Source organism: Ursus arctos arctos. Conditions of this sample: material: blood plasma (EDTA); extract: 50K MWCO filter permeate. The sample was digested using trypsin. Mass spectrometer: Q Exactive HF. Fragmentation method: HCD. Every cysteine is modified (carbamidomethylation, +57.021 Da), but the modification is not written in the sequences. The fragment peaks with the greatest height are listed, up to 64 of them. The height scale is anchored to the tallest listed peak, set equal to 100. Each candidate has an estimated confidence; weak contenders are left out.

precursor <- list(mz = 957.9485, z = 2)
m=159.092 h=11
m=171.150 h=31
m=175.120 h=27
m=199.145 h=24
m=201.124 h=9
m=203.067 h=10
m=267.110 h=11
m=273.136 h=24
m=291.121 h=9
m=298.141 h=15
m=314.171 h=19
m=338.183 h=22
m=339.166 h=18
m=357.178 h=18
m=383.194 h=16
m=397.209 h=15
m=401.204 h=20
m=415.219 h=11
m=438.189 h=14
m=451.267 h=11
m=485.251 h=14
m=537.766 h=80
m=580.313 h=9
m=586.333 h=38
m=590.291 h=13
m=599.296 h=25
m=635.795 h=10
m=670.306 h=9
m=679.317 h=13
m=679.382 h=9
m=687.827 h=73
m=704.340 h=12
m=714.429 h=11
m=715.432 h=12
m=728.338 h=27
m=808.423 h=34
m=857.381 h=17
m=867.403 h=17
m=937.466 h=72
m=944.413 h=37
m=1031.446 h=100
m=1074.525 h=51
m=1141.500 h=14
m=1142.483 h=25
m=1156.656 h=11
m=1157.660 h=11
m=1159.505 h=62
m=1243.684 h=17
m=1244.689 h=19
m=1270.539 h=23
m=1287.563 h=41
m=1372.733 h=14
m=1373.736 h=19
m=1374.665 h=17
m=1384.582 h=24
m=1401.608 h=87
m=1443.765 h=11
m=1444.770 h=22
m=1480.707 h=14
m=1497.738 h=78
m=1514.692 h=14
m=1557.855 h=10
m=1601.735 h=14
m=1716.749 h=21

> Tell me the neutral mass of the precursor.
Multiplying (m/z − 1.00728) by 2 gives a neutral mass of 1913.882 Da.

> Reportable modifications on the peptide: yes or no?
The answer is no.

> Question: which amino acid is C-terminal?
Arginine, i.e. R.

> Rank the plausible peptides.
VVDSLNQQSSEENFYR, probability 99%

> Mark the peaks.
- y1, 175.120
- y2, 338.183
- y3, 485.251
- y4, 599.296
- y5, 728.338
- y6, 857.381
- y7, 944.413
- y8, 1031.446
- y9, 1159.505
- y10, 1287.563
- y11, 1401.608
- y12, 1514.692
- y13, 1601.735
- y14, 1716.749
- b2, 199.145
- b3, 314.171
- b4, 401.204
- y9-H2O, 1141.500
- y9-NH3, 1142.483
- y10-NH3, 1270.539
- y11-NH3, 1384.582
- b4-H2O, 383.194
- a2, 171.150
- int SL, 201.124
- int DS, 203.067
- int VDSL, 415.219